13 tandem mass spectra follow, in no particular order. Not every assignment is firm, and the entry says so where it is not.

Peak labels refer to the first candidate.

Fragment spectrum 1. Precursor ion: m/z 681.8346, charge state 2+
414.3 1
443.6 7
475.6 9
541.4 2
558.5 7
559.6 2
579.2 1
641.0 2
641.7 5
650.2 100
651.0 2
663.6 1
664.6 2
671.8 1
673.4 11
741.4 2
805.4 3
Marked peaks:
558.5: y4
475.6: y7²⁺
805.4: b7
559.6: y4 13C
Putative IDs: {"[Carbamidomethyl]-LGADM[Oxidation]EDLRNR": 0.35, "anything else": 0.65}

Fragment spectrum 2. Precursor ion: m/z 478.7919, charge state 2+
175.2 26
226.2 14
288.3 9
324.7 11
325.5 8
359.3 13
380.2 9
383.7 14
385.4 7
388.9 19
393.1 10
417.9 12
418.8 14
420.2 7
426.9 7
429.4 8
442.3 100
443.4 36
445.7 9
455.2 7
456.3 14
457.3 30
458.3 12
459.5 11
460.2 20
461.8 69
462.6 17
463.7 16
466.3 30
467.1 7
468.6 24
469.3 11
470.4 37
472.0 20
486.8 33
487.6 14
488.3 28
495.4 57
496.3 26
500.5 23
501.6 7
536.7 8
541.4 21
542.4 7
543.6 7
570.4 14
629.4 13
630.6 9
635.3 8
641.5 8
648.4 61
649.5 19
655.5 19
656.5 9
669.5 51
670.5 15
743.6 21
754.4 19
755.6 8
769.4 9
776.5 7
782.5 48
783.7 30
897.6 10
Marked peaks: none made
Putative IDs: not identified

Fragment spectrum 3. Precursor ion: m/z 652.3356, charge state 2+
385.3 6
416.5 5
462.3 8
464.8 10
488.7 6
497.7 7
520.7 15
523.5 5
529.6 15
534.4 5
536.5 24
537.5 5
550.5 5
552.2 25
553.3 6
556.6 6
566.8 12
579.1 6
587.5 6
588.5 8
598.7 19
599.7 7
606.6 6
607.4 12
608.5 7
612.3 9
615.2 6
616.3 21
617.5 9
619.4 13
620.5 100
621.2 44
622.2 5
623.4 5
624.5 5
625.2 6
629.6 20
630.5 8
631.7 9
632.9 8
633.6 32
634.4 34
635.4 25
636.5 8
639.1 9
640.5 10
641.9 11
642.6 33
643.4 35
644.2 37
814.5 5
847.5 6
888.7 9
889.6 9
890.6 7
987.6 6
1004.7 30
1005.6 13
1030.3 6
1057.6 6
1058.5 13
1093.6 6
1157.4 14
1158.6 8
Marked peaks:
620.5: y6
464.8: y8²⁺
1057.6: y9
987.6: b8
1058.5: b9
1157.4: b10
462.3: a4
643.4: parent-H2O²⁺
644.2: parent-NH3²⁺
1158.6: b10 13C
Putative IDs: {"FVENH[Carbamidomethyl]M[Oxidation]GVAVK": 0.75, "anything else": 0.25}

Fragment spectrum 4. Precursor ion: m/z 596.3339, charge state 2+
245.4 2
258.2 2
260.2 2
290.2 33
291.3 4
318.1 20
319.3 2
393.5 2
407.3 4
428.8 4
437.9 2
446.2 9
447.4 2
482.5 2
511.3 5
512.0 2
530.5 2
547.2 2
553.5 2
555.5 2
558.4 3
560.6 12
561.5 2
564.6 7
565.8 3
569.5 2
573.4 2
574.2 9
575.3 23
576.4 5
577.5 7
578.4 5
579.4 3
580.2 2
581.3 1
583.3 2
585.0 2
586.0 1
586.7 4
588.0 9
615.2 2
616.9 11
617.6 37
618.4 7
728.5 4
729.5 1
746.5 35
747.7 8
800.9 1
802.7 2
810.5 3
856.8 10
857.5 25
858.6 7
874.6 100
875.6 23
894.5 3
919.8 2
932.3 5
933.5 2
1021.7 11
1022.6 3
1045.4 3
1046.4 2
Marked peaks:
260.2: y2
407.3: y3
617.6: y5
746.5: y6
874.6: y7
1021.7: y8
511.3: y8²⁺
318.1: b2
446.2: b3
575.3: b4
932.3: b7
1045.4: b8
728.5: y6-H2O
857.5: y7-NH3
558.4: b4-NH3
290.2: a2
447.4: b3 13C
576.4: b4 13C
618.4: y5 13C
858.6: y7-NH3 13C
875.6: y7 13C
933.5: b7 13C
1022.6: y8 13C
1046.4: b8 13C
Putative IDs: {"[Carbamidomethyl]-LFQEPLM[Oxidation]LK": 0.80, "anything else": 0.20}

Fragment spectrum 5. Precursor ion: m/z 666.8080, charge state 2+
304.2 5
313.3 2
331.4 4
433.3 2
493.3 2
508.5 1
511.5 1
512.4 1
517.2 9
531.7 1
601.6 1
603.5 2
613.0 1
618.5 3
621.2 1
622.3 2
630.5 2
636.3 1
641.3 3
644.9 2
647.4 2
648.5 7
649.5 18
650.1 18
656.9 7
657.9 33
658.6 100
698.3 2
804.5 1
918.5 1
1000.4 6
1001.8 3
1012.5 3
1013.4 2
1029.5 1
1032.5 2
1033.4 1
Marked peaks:
304.2: y2
618.5: y5
1032.5: y8
517.2: y8²⁺
1012.5: b8-NH3
657.9: parent-H2O²⁺
1013.4: b8-NH3 13C
1033.4: y8 13C
Putative IDs: {"[Carbamidomethyl]-QDNNWGKEER": 0.65, "QD[Carbamidomethyl]NNWGKEER": 0.10, "anything else": 0.25}

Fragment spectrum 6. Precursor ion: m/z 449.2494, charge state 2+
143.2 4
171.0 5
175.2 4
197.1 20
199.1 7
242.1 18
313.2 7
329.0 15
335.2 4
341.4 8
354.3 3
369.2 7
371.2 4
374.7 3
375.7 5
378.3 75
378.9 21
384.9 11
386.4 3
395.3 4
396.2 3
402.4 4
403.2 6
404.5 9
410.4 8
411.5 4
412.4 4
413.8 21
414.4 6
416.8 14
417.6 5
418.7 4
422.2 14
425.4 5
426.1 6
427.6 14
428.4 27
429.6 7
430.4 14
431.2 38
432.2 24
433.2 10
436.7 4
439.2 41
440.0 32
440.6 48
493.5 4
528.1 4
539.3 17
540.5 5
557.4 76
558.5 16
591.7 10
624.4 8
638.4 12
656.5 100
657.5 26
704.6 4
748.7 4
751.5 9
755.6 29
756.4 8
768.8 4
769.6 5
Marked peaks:
428.4: y3
557.4: y4
656.5: y5
329.0: y5²⁺
755.6: y6
378.3: y6²⁺
413.8: y7²⁺
143.2: b2
751.5: b7
638.4: y5-H2O
539.3: y4-H2O or b6-H2O
440.6: parent-H2O²⁺
558.5: y4 13C
657.5: y5 13C
756.4: y6 13C
Putative IDs: {"AAVVESH[Carbamidomethyl]K": 0.70, "anything else": 0.30}

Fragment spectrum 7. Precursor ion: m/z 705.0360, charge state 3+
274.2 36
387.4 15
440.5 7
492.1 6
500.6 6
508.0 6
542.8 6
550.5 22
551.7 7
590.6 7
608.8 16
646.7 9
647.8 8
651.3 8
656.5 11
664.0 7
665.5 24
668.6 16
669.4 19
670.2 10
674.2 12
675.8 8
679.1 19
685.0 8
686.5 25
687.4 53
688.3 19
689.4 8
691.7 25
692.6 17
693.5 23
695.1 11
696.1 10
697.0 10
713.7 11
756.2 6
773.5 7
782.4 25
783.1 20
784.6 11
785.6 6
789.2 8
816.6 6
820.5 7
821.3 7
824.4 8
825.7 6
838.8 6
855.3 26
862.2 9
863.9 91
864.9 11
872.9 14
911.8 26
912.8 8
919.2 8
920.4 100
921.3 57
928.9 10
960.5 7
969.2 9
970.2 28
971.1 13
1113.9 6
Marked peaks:
274.2: y2
387.4: y3
550.5: y4
784.6: y6
1113.9: y9
872.9: y15²⁺
928.9: y16²⁺
669.4: b6
816.6: b7
608.8: b11²⁺
665.5: b12²⁺
782.4: b14²⁺
863.9: b15²⁺
920.4: b16²⁺
970.2: b17²⁺
651.3: b6-H2O
656.5: b12-H2O²⁺
773.5: b14-H2O²⁺
855.3: b15-H2O²⁺
551.7: y4 13C
785.6: y6 13C
Putative IDs: {"[Carbamidomethyl]-QALSPDM[Oxidation]LATDLAYYLVR": 0.70, "anything else": 0.30}

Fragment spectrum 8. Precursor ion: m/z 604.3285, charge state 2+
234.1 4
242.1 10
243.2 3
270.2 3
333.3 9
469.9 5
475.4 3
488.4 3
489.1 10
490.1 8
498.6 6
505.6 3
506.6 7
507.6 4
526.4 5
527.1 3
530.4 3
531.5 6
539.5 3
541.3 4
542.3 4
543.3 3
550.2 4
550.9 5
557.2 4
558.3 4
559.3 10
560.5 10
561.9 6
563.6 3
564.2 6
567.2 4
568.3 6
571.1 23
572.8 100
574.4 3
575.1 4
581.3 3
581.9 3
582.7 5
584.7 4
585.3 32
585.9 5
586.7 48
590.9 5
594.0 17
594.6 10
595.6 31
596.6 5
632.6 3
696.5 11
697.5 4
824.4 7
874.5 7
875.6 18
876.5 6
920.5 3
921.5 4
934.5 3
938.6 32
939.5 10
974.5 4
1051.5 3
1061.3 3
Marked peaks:
333.3: y3
696.5: y6
938.6: y8
469.9: y8²⁺
526.4: y9²⁺
270.2: b2
875.6: b7
921.5: y8-NH3
595.6: parent-H2O²⁺
697.5: y6 13C
876.5: b7 13C
939.5: y8 13C
Putative IDs: {"[Carbamidomethyl]-VLNKTM[Oxidation]DVSK": 0.85, "anything else": 0.15}
Matched intensity: 23%

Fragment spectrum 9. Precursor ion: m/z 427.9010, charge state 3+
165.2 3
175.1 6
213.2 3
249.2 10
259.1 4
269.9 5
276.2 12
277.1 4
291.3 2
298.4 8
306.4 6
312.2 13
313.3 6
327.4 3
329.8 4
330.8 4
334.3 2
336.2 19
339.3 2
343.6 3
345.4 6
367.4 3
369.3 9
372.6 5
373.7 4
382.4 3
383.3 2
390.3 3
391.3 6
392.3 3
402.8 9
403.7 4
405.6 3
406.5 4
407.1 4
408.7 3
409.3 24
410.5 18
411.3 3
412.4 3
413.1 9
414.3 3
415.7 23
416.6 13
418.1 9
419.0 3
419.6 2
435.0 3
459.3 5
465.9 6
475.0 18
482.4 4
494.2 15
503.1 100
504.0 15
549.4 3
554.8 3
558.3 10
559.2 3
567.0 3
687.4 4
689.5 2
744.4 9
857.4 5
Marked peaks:
175.1: y1
312.2: y2
327.4: y5²⁺
503.1: y8²⁺
336.2: y8³⁺
558.3: b4
744.4: b6
857.4: b7
249.2: a2
559.2: b4 13C
Putative IDs: {"YIH[Carbamidomethyl]SADIIHR": 0.35, "YIHSAD[Carbamidomethyl]IIHR": 0.10, "[Carbamidomethyl]-YIHSADIIHR": 0.10, "anything else": 0.45}

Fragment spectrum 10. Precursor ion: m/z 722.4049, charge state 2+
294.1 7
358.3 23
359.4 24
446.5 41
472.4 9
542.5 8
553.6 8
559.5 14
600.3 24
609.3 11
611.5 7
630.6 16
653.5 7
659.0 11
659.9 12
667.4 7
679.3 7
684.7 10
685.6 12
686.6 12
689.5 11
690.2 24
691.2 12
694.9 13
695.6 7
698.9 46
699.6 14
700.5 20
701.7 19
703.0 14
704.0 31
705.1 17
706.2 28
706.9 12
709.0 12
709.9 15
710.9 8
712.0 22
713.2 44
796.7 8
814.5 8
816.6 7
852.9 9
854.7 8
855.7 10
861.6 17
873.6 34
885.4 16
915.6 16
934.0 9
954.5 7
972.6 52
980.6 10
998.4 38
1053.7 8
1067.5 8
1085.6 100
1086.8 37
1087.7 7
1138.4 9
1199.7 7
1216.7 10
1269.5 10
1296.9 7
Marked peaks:
446.5: y4
559.5: y5
630.6: y6
873.6: y8
972.6: y9
472.4: b5
814.5: b8
998.4: b10
542.5: y5-NH3
954.5: y9-H2O
553.6: b6-H2O
796.7: b8-H2O
980.6: b10-H2O
359.4: y3 or b4
1085.6: y10 or b11
713.2: parent-H2O²⁺
Putative IDs: {"TGEAIVD[Carbamidomethyl]AALSALR": 0.70, "anything else": 0.30}

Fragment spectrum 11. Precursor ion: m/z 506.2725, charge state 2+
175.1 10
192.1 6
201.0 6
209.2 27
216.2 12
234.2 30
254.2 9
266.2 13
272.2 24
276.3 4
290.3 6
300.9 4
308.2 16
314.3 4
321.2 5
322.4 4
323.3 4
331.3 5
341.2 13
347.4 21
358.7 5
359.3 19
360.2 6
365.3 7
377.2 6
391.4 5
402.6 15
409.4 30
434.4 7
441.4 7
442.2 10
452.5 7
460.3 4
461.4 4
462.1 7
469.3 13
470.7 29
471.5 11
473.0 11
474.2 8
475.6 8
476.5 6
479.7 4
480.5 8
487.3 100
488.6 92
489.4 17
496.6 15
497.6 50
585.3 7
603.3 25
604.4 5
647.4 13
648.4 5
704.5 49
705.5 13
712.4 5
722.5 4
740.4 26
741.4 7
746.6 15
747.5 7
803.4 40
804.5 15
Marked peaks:
175.1: y1
272.2: y2
409.4: y3
704.5: y5
803.4: y6
209.2: b2
308.2: b3
740.4: b6
254.2: y2-H2O
290.3: b3-H2O
722.5: b6-H2O
712.4: a6
603.3: y4 or b5
497.6: parent-H2O²⁺
705.5: y5 13C
741.4: b6 13C
804.5: y6 13C
Putative IDs: {"AHVTH[Carbamidomethyl]HPR": 0.70, "anything else": 0.30}

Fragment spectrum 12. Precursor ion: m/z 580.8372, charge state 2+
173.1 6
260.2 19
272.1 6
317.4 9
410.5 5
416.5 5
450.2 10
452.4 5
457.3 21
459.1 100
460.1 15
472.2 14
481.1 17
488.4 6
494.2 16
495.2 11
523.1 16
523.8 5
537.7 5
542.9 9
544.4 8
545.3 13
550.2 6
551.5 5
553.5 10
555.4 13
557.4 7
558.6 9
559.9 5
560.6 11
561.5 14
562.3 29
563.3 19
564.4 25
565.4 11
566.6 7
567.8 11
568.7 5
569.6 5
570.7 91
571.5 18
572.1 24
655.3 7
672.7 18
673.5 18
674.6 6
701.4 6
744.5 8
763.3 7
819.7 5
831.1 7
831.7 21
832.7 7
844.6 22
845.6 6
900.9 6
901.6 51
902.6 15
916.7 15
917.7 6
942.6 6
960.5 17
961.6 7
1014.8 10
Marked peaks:
260.2: y2
560.6: y4
673.5: y5
744.5: y6
831.7: y7
416.5: y7²⁺
960.5: y8
481.1: y8²⁺
488.4: b5
901.6: b8
942.6: y8-H2O
173.1: a2
572.1: parent-H2O²⁺
674.6: y5 13C
832.7: y7 13C
902.6: b8 13C
961.6: y8 13C
Putative IDs: {"SLESALKD[Carbamidomethyl]LK": 0.55, "SLESALK[Carbamidomethyl]DLK": 0.20, "anything else": 0.25}

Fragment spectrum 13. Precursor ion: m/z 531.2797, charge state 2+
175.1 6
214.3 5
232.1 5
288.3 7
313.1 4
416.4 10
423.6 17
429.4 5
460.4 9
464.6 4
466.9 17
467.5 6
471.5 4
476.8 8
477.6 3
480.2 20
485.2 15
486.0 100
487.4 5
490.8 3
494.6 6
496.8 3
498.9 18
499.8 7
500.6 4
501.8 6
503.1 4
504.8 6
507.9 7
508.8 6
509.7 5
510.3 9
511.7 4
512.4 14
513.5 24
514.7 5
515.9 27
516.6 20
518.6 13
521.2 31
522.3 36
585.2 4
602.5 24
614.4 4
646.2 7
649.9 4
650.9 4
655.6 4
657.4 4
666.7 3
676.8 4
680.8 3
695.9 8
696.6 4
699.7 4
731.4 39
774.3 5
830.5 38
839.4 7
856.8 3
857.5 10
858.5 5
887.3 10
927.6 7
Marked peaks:
175.1: y1
288.3: y2
416.4: y3
602.5: y4
731.4: y5
830.5: y6
232.1: b2
460.4: b4
214.3: b2-H2O
522.3: parent-H2O²⁺
Putative IDs: {"[Carbamidomethyl]-SSVEWQIR": 0.55, "anything else": 0.45}

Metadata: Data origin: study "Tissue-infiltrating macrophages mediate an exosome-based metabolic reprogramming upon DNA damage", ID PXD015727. The biological material was derived from Mus musculus. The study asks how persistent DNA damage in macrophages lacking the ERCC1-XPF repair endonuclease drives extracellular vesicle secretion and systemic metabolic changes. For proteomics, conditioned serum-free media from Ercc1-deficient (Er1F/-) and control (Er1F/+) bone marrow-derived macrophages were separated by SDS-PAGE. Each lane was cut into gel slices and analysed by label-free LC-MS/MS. Peptides were generated by digestion with trypsin. Data were collected on LTQ Orbitrap. Fragment m/z values are accurate only to about 0.5.